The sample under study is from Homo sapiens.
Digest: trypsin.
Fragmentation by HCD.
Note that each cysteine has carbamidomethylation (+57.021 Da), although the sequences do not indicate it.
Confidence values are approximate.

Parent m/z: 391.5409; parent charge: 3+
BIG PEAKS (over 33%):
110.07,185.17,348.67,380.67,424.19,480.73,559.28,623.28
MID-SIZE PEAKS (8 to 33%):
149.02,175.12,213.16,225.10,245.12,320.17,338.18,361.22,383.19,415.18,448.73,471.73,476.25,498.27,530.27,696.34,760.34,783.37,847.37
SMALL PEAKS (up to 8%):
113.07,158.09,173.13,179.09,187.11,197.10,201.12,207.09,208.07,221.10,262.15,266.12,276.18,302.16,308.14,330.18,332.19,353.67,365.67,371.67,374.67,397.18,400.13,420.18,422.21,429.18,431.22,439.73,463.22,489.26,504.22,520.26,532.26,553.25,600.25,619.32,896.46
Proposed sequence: LVLSHM(ox)DVSR - very high, 99%
Precursor error: -0.9 ppm; Matched intensity: 87%; Cleavages seen: 9 of 9; Precursor neutral mass: 1171.601 Da; Residues whose order the peaks leave open: none
Annotated peaks: H immonium = 110.07, y1-NH3 = 158.09, int. LS-CO = 173.13, y1 = 175.12, a2 = 185.17, int. VS = 187.11, int. SH-CO = 197.10, int. LS = 201.12, int. SH-H2O = 207.09, b2 = 213.16, int. SH = 225.10, y2-NH3 = 245.12, y2 = 262.15, int. LSH-H2O = 320.17, int. LSH = 338.18, y6-CH4SO^2+ = 348.67, y3 = 361.22, y6-H2O^2+ = 371.67, y6^2+ = 380.67, int. HM(ox)D = 400.13, y7-H2O^2+ = 415.18, y7^2+ = 424.19, y8-CH4SO^2+ = 448.73, y8-H2O^2+ = 471.73, y4 = 476.25, y8^2+ = 480.73, y9-CH4SO^2+ = 498.27, y9^2+ = 530.27, y5-CH4SO = 559.28, y5 = 623.28, y6-CH4SO = 696.34, y6 = 760.34, y7-CH4SO = 783.37, y7 = 847.37, y8-CH4SO = 896.46